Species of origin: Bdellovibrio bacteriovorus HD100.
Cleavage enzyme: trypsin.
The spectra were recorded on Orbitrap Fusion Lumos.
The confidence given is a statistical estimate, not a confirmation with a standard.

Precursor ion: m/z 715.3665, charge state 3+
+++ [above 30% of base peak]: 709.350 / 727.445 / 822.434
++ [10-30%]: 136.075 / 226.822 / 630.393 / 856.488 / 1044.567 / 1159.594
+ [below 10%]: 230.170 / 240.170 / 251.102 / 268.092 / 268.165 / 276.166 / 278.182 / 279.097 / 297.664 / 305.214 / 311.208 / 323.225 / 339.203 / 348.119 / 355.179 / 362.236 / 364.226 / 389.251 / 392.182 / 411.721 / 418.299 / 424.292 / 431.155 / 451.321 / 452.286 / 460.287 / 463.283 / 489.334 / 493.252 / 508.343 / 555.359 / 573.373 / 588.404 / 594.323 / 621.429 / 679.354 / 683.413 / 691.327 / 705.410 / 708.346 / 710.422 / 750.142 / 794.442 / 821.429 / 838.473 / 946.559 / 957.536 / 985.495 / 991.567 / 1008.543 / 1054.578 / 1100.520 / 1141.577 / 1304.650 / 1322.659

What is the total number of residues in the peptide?
The peptide is 17 residues long.

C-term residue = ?
R (arginine).

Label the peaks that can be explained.
276.166: y2+, 389.251: y3+, 460.287: y4+, 573.373: y5+, 630.393: y6+, 727.445: y7+, 364.226: y7++, 856.488: y8+, 957.536: y9+, 1044.567: y10+, 1159.594: y11+, 1322.659: y12+, 362.236: b1+, 463.283: b2+, 594.323: b3+, 709.350: b4+, 822.434: b5+, 985.495: b6+, 1100.520: b7+, 555.359: y5-H2O+, 278.182: y5-H2O++, 710.422: y7-NH3+, 838.473: y8-H2O+, 1141.577: y11-H2O+, 1304.650: y12-H2O+, 794.442: a5+, 251.102: int YD-CO, 268.165: int PGL, 279.097: int YD, 339.203: int PGLA, 392.182: int DIY, 452.286: int PGLAL, 136.075: imm(Y), 305.214: whole tag

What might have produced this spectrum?
#1 (tmtpro)-GTMDIYDSTEPGLALTR (prob. 0.99)